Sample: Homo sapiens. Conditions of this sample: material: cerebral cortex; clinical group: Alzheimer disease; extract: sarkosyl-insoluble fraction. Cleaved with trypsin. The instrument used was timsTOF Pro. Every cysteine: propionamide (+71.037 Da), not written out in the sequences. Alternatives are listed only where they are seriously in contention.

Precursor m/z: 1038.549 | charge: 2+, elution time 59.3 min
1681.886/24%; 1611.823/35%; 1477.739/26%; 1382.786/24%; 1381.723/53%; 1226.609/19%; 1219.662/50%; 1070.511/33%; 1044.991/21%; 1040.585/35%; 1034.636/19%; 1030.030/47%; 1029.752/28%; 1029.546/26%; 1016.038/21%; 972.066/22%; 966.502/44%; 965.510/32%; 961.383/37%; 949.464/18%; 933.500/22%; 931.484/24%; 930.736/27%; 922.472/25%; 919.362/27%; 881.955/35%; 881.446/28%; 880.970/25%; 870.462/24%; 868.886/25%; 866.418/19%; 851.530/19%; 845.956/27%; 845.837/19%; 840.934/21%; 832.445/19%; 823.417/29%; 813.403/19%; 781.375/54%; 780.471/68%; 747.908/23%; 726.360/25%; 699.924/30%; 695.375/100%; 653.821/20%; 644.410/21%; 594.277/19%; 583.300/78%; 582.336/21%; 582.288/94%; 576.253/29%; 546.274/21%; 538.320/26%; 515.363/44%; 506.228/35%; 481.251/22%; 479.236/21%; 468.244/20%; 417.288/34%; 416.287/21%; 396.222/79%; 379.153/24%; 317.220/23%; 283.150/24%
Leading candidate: NPALADIYTEHAHQVVVAK
Probability correct: 0.80
Fragment annotation:
y3: 317.22
b4: 396.22
y4: 416.29
int. PALAD: 468.24
y5: 515.36
b6: 582.29
b7: 695.38
y13++: 747.91
y7: 780.47
b14++: 781.38
y15++: 840.93
b18++: 965.51
precursor-H2O++: 1029.55
precursor-NH3++: 1030.03
b10-H2O: 1070.51
y12: 1381.72